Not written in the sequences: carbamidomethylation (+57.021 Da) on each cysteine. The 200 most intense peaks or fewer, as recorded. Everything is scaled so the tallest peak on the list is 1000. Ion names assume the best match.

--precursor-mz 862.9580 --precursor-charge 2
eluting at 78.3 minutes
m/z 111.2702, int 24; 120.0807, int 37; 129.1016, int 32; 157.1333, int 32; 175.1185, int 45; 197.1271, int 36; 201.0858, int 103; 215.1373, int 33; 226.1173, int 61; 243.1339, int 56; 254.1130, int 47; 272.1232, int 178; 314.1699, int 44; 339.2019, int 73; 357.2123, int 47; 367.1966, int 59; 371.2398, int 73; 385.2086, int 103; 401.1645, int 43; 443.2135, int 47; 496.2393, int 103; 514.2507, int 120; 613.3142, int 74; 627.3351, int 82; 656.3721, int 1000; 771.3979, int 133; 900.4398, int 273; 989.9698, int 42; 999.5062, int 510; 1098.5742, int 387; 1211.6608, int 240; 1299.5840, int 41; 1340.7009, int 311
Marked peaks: 175.1185 (y1 +R) | 371.2398 (y3 +PV) | 656.3721 (y6 +PST) | 771.3979 (y7 +D) | 900.4398 (y8 +E) | 999.5062 (y9 +V) | 1098.5742 (y10 +V) | 1211.6608 (y11 +L) | 1340.7009 (y12 +E) | 201.0858 (b2 +EA) | 272.1232 (b3 +A) | 385.2086 (b4 +I) | 514.2507 (b5 +E) | 627.3351 (b6 +L) | 254.1130 (b3-H2O) | 367.1966 (b4-H2O) | 496.2393 (b5-H2O) | 357.2123 (a4) | 197.1271 (PV internal) | 215.1373 (IE-CO internal) | 243.1339 (IE internal) | 314.1699 (AIE internal) | 401.1645 (DPST internal) | 443.2135 (VVED internal)
Rank 1: EAAIELVVEDPSTPVR
Est. probability: 0.99
Elemental formula: C75H125N19O27 | Calculated monoisotopic mass: 1723.8992 Da | Error: +1.3 ppm | Intensity explained: 91% | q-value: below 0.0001 | Source protein: SAG-related sequence SRS44 (SRS44, S8EZL1) | Precursor neutral mass: 1723.901 Da | Order not shown by the fragments: E1-A2, P11-T13, P14-V15

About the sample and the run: The analysed material came from Toxoplasma gondii ME49. Sample conditions: strain: ME49; extract: in-gel tryptic digest. Protease for the digest: trypsin. Note that the instrument was Orbitrap Eclipse.